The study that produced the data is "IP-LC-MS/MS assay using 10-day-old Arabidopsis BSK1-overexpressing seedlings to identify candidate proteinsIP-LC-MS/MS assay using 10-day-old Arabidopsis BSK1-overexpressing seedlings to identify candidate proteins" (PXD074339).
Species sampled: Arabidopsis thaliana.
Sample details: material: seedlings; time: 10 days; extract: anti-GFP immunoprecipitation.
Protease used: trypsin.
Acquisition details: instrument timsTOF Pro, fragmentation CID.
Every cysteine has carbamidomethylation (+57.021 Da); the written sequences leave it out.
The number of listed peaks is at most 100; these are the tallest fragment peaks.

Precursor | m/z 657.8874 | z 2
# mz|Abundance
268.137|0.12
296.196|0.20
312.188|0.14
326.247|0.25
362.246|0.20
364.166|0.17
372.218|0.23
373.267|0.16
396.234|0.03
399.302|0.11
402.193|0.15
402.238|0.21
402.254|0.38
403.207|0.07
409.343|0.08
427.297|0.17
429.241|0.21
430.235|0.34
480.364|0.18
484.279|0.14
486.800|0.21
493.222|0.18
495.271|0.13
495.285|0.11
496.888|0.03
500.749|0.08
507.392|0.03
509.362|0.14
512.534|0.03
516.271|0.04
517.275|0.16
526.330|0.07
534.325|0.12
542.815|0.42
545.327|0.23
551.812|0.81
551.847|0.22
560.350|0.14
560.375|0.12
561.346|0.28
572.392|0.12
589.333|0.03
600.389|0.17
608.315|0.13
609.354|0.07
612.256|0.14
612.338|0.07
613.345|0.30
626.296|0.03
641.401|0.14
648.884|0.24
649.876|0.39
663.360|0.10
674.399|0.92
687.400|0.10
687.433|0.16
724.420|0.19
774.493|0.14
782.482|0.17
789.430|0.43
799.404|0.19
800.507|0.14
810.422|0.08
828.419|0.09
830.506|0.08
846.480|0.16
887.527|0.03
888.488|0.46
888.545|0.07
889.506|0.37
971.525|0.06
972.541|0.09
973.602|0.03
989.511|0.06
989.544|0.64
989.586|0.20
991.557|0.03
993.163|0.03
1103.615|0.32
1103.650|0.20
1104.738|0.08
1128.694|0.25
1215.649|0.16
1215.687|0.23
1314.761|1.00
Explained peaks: 674.40 y6, 551.81 y10++, 888.49 y8, 789.43 y7, 542.82 y10-H2O++, 326.25 b3, 648.88 precursor-H2O++, 1215.69 y11, 362.25 y3, 427.30 b4, 641.40 b6, 560.35 y5, 495.27 y9++, 399.30 a4, 971.53 y9-H2O, 989.51 y9
ID: VLLTVDNPTSKK, secure, 99%
Mods: none
Calculated monoisotopic mass: 1313.7555 Da
Precursor mass error: +3.6 ppm
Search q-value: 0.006
Precursor neutral mass: 1313.760 Da